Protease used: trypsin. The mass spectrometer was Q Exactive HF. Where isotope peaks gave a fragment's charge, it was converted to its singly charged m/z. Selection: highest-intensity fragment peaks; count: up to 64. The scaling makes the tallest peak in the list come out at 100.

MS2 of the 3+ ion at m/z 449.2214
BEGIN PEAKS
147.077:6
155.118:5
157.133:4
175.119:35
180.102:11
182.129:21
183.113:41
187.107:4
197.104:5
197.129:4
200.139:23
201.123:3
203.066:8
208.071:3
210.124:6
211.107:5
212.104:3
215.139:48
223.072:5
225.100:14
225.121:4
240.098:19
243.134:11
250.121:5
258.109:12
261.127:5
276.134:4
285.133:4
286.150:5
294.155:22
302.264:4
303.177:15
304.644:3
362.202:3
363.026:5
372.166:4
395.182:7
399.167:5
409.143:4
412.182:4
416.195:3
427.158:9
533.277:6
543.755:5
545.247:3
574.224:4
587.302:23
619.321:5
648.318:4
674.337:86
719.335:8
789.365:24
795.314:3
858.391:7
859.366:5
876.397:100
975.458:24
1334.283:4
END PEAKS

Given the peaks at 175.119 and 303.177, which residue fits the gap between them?
Between the peaks lies a gap of 128.058, matching glutamine (Q), for which the residue mass is 128.059.

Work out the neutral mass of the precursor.
Evaluating 3 × (m/z − 1.00728) gives 1344.642 Da.

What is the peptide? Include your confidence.
LEQVSDSHFQR, probability 99%

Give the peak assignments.
y1 = 175.119, int VS = 187.107, int SH-CO = 197.104, int SD = 203.066, a2 = 215.139, int SH = 225.100, b2-H2O = 225.121, int EQ-H2O = 240.098, b2 = 243.134, int EQ = 258.109, int FQ = 276.134, int HF = 285.133, y2-NH3 = 286.150, y4++ = 294.155, y2 = 303.177, int SHF = 372.166, y6++ = 395.182, int SDSH = 427.158, y9-NH3++ = 543.755, y4 = 587.302, y5 = 674.337, y6 = 789.365, y7-H2O = 858.391, y7-NH3 = 859.366, y7 = 876.397, y8 = 975.458

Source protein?
Nuclear receptor corepressor 1 (NCOR1, O75376), residues 111 to 121.